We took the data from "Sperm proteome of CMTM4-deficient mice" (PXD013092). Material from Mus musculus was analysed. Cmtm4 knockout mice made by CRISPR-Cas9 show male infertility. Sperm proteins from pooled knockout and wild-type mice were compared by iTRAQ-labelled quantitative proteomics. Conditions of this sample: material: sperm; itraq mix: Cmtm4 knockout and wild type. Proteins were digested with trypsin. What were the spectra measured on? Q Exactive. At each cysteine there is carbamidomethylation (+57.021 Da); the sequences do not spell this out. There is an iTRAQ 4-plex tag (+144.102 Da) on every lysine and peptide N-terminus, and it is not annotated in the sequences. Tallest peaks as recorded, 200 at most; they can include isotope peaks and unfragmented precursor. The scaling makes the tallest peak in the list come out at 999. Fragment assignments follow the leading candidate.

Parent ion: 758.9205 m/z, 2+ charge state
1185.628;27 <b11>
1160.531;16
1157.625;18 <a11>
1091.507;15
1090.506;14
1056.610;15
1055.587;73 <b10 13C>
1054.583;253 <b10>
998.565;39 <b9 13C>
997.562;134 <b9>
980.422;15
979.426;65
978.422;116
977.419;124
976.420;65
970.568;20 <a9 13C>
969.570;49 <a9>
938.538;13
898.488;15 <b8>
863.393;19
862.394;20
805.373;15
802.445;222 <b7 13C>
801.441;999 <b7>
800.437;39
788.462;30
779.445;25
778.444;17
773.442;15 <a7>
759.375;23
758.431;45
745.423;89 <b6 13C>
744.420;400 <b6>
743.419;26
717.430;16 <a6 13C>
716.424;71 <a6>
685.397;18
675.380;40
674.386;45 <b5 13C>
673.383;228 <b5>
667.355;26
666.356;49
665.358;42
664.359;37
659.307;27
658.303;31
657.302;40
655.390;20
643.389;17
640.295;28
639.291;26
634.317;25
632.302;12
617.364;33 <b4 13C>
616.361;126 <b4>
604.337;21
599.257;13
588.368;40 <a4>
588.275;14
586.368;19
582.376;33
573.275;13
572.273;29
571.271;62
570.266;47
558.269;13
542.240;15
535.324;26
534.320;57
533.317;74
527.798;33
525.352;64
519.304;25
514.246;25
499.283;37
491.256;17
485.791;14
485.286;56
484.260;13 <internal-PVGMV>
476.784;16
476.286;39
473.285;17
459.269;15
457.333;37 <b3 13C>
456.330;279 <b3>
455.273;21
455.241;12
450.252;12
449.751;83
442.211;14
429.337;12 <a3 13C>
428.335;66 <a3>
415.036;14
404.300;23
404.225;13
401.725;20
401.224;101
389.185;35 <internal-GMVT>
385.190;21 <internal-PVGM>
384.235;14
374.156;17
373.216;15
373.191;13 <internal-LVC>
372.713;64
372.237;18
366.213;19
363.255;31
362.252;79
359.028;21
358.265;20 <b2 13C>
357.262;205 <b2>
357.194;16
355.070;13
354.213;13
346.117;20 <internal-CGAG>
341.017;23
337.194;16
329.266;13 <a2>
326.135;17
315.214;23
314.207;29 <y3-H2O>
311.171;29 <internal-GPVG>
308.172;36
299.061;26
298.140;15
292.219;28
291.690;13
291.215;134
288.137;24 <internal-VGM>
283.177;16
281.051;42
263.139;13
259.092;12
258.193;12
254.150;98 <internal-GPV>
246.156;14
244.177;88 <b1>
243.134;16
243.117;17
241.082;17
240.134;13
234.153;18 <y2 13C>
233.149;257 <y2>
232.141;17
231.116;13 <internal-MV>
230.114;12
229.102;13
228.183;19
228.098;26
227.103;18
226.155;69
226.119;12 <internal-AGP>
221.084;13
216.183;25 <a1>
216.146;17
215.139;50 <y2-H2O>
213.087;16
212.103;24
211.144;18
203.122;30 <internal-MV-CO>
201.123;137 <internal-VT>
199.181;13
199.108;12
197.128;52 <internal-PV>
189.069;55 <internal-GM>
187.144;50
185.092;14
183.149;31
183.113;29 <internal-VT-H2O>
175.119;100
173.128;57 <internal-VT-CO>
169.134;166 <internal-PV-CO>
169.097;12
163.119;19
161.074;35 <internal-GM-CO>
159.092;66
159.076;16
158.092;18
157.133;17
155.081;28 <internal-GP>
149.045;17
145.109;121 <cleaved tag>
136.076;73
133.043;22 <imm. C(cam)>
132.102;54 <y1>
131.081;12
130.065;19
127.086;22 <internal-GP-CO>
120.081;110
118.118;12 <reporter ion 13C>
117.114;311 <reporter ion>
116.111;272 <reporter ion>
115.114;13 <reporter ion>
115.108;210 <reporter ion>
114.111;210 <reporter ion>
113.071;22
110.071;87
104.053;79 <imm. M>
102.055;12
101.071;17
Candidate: VLVCGAGPVGMVTL
Confidence: 99%
Modifications: only the fixed ones; Formula: C64[13C]3H117N16[15N]O18S2; Intensity explained: 60%; Taxon: Mus musculus; Neutral mass: 1515.826 Da; Order not shown by the fragments: none